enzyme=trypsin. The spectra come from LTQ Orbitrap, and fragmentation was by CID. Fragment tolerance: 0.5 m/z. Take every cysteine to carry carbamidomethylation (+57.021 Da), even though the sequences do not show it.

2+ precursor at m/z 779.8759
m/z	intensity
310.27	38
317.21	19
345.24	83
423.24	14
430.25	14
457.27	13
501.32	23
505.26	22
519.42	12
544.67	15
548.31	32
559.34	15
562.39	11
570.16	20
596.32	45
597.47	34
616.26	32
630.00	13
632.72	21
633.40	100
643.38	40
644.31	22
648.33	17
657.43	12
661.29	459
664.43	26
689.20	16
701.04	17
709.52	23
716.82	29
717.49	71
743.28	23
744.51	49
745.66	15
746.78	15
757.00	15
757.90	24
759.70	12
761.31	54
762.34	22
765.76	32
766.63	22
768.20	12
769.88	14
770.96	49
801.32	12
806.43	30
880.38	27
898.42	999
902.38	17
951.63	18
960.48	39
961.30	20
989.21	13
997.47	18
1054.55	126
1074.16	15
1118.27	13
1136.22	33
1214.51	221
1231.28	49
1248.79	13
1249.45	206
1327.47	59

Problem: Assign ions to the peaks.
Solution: 310.27 is y2 | 570.16 is y4 | 744.51 is y6 | 898.42 is y8 | 1054.55 is y10 | 1214.51 is y11 | 1327.47 is y12 | 664.43 is y12^2+ | 345.24 is b3 | 505.26 is b4 | 661.29 is b6 | 1249.45 is b12 | 880.38 is y8-H2O | 643.38 is b6-H2O | 633.40 is a6 | 770.96 is prec-H2O^2+ | 644.31 is b6-H2O isotope | 745.66 is y6 isotope

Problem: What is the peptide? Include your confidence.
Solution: CAICGVPGSSFIKY 99%